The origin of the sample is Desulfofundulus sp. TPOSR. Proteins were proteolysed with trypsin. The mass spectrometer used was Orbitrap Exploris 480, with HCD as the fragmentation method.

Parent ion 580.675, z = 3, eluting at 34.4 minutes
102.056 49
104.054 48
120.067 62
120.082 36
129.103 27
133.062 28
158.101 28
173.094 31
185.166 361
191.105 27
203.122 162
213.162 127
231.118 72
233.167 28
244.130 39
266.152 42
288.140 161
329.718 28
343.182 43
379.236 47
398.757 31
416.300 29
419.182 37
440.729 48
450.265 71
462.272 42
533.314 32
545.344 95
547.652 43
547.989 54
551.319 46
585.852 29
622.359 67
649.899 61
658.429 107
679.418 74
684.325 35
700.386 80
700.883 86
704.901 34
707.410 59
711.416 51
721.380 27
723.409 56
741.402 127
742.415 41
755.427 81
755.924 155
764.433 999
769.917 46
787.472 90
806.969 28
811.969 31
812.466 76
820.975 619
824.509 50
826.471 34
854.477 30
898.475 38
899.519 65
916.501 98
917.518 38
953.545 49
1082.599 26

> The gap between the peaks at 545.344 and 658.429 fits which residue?
The gap comes to 113.085. The residue that fits is leucine or isoleucine (L/I), residue mass 113.084.

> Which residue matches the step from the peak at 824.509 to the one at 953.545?
The residue mass of glutamate (E) is 129.043, which matches the gap of 129.036.

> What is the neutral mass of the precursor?
1739.003 Da, found by subtracting 1.00728 from the m/z and multiplying the difference by 3.

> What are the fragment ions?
{"102.056": "imm(E)", "129.103": "y1-18", "185.166": "a2", "213.162": "b2", "329.718": "y5(2+)", "416.300": "y3", "545.344": "y4", "547.652": "y13(3+)", "547.989": "y13(3+) 13C", "649.899": "y10(2+)", "658.429": "y5", "707.410": "y11(2+)", "711.416": "b6", "755.427": "y12-18(2+)", "755.924": "y12-17(2+)", "764.433": "y12(2+)", "787.472": "y6", "811.969": "y13-18(2+)", "812.466": "y13-17(2+)", "820.975": "y13(2+)", "824.509": "b7", "953.545": "b8", "1082.599": "b9"}

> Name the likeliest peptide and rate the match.
VLNDRLLEELERLK
How sure: high
Runners-up: -